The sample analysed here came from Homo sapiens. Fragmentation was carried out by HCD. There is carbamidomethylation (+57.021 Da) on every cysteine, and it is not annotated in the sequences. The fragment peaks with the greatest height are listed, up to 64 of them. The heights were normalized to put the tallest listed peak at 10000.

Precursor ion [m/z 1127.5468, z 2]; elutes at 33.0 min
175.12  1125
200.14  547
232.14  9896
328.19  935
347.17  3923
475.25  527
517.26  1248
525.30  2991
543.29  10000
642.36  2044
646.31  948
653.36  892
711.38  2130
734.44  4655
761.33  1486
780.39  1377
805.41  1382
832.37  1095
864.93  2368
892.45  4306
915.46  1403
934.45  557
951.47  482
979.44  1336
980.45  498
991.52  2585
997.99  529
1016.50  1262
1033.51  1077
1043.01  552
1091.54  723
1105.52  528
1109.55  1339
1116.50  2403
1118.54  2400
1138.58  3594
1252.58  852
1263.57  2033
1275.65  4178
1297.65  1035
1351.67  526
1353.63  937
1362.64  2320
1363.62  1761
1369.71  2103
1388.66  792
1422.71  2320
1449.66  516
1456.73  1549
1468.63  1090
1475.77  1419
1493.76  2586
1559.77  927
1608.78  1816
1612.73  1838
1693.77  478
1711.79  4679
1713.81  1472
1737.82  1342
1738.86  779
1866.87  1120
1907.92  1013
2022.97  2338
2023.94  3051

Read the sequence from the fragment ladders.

Precursor (2+) at m/z 1127.5468: neutral mass 2253.079 Da.

y ladder as read from the C-terminus, with water plus a proton (19.018) as the base:
y1 175.12: +156.10 = R
y2 232.14: +57.02 = G
y3 347.17: +115.03 = a mass that would fit D
y5 543.29: +196.12 = a gap that may be P + V (this step gives no order)
y6 642.36: +99.07 = V
y7 805.41: +163.05 = Y
y8 892.45: +87.04 = S
y9 991.52: +99.07 = V
y10 1138.58: +147.06 = F
y11 1275.65: +137.07 = H
y12 1422.71: +147.06 = F
y13 1493.76: +71.05 = A
y14 1608.78: +115.02 = D
y15 1737.82: +129.04 = E
y16 1866.87: +129.05 = E
Subtracting the last y ion from MH+: 387.22 = a gap of unknown composition

Stepping through the b ions from the N-terminus, beginning from a proton (1.007):
b? 517.26: +516.25 = a gap of unknown composition
b? 646.31: +129.05 = E
b? 761.33: +115.02 = D
b? 832.37: +71.04 = A
b? 979.44: +147.07 = F
b? 1116.50: +137.06 = H
b? 1263.57: +147.07 = F
b? 1362.64: +99.07 = V
b? 1449.66: +87.02 = S
b? 1612.73: +163.07 = Y
b? 1711.79: +99.06 = V
b? 1907.92: +196.13 = a gap that may be P + V (this step gives no order)
Remaining mass between the last b ion and MH+ - H2O: 328.16 = a gap of unknown composition

Sequence with mass gaps: (387.22 Da)EEDAFHFVSYV(196.13 Da)(115.03 Da)GR.

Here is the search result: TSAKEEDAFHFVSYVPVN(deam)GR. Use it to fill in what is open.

The gap of 387.22 is TSAK, calculated 387.212.
The gap of 196.13 is PV, calculated 196.121.
The gap of 115.03 is N(deam), calculated 115.027.
Peptide mass: 2253.070 Da (calculated).

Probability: 99%
Peak labels:
m/z 175.12: y(1)
m/z 232.14: y(2)
m/z 347.17: y(3)
m/z 543.29: y(5)
m/z 642.36: y(6)
m/z 805.41: y(7)
m/z 892.45: y(8)
m/z 991.52: y(9)
m/z 1138.58: y(10)
m/z 1275.65: y(11)
m/z 1422.71: y(12)
m/z 1493.76: y(13)
m/z 1608.78: y(14)
m/z 1737.82: y(15)
m/z 1866.87: y(16)
m/z 997.99: y(17)++
m/z 1033.51: y(18)++
m/z 517.26: b(5)
m/z 646.31: b(6)
m/z 761.33: b(7)
m/z 832.37: b(8)
m/z 979.44: b(9)
m/z 1116.50: b(10)
m/z 1263.57: b(11)
m/z 1362.64: b(12)
m/z 1449.66: b(13)
m/z 1612.73: b(14)
m/z 1711.79: b(15)
m/z 1907.92: b(17)
m/z 2022.97: b(18)
m/z 1693.77: b(15)-H2O
m/z 1118.54: prec-H2O++
m/z 200.14: int. AK